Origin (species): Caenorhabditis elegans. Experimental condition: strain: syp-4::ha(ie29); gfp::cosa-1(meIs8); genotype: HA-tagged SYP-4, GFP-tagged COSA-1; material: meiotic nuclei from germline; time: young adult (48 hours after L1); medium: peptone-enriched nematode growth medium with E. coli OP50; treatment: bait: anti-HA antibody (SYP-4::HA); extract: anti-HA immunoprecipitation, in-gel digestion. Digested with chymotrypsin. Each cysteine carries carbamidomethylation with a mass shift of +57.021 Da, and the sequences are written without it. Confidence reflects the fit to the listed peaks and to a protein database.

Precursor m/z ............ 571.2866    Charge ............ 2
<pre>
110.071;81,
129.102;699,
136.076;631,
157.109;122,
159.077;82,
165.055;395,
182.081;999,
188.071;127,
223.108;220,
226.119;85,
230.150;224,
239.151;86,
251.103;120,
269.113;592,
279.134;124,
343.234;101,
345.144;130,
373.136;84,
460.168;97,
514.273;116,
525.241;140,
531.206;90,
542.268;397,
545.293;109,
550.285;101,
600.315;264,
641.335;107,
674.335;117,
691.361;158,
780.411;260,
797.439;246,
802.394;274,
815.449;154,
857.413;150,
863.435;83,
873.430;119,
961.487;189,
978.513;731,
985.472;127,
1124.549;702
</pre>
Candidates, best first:
1) RQGAEVRYY (90%)
Formula: C50H76N16O15
Monoisotopic mass: 1140.5676 Da
Mass error: -7.8 ppm
Matched intensity: 37%
Bond coverage: 6 of 8
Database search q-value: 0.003
Observed mass: 1140.559 Da
Marked peaks:
y1	182.081
immonium Y	136.076
b5	542.268
y4	600.315
b7-NH3	780.411
b7	797.439
y7	857.413
b5-NH3	525.241
y2	345.144
y8	985.472
a5	514.273
b6	641.335